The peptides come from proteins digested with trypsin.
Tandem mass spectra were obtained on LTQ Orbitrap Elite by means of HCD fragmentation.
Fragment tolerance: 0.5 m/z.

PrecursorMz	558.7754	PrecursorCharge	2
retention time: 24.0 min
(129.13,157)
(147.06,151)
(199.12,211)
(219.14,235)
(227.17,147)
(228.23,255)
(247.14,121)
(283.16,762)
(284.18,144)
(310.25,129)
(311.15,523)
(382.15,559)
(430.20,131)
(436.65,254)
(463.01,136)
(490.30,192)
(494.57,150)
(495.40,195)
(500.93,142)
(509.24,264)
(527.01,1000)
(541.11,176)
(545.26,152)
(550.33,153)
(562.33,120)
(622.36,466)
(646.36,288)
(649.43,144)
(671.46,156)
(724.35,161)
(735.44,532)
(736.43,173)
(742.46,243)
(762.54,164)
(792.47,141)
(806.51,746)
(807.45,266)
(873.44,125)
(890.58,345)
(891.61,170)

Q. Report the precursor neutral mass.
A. The m/z less the proton mass (1.00728), all multiplied by 2, is 1115.536 Da.

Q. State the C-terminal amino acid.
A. Lysine, written K.

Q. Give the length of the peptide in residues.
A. Number of residues: 10.

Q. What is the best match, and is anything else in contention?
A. M[Oxidation]YAIIM[Oxidation]TGGK [firm, 99%]

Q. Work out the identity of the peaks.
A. 147.06 -> y1; 509.24 -> y5; 622.36 -> y6; 735.44 -> y7; 806.51 -> y8; 311.15 -> b2; 382.15 -> b3; 495.40 -> b4; 129.13 -> y1-H2O; 283.16 -> a2; 736.43 -> y7 isotope; 807.45 -> y8 isotope

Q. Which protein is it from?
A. Large ribosomal subunit protein bL21 (rplU, B8I176, Ruminiclostridium cellulolyticum), residues 1 to 10.

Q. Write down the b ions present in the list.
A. b2, b3 and b4.